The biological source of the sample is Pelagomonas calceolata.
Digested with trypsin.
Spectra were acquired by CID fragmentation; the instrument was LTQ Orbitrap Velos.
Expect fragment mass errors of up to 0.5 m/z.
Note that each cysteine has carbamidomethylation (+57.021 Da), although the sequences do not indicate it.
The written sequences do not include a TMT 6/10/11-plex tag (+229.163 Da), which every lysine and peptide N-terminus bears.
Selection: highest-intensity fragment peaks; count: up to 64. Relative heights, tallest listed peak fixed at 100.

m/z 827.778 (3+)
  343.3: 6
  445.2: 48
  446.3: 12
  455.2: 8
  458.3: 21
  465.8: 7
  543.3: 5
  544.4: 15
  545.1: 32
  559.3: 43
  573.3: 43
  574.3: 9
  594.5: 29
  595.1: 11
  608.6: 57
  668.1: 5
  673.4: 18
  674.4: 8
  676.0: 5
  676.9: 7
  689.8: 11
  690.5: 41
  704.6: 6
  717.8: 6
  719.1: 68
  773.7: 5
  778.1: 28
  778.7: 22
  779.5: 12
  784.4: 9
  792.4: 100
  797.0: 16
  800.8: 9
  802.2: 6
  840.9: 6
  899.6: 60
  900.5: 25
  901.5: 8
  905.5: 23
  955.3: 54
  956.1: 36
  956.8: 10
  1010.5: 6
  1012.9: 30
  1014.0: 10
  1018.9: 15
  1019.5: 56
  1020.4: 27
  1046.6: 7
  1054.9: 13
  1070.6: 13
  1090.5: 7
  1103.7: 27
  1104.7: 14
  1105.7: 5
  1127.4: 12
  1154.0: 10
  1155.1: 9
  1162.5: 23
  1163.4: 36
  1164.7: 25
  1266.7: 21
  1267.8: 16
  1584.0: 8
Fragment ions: 445.2 = y4, 673.4 = y6 +LD, 899.6 = y8 +PE, 1046.6 = y9 +F, 1103.7 = y10 +G, 1266.7 = y11 +Y, 955.3 = y14^2 +KWV, 1012.9 = y15^2 +D, 343.3 = b1 +I, 458.3 = b2 +D, 573.3 = b3 +D, 465.8 = b4^2 +K, 559.3 = b5^2 +W, 608.6 = b6^2 +V, 792.4 = b9^2 +YGF, 840.9 = b10^2 +P, 905.5 = b11^2 +E, 1019.5 = b13^2 +LD, 1054.9 = b14^2 +A, 1090.5 = b15^2 +A, 1154.0 = b16^2 +Q, 784.4 = y7-H2O, 446.3 = y4+i, 574.3 = b3+i, 674.4 = y6+i, 900.5 = y8+i, 1104.7 = y10+i, 1267.8 = y11+i
Proposed sequence: IDDKWVYGFPELDAAQR (almost certain, 99%)
Mods: only the fixed ones; Explained intensity: 56%; Cleavages seen: 15 of 16; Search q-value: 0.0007; Source protein: Semialdehyde dehydrogenase NAD-binding domain-containing protein (PECAL_5P22370, A0A8J2X2H7); Residues: 115-131; Observed mass: 2480.312 Da; Order taken from the database: L12-D13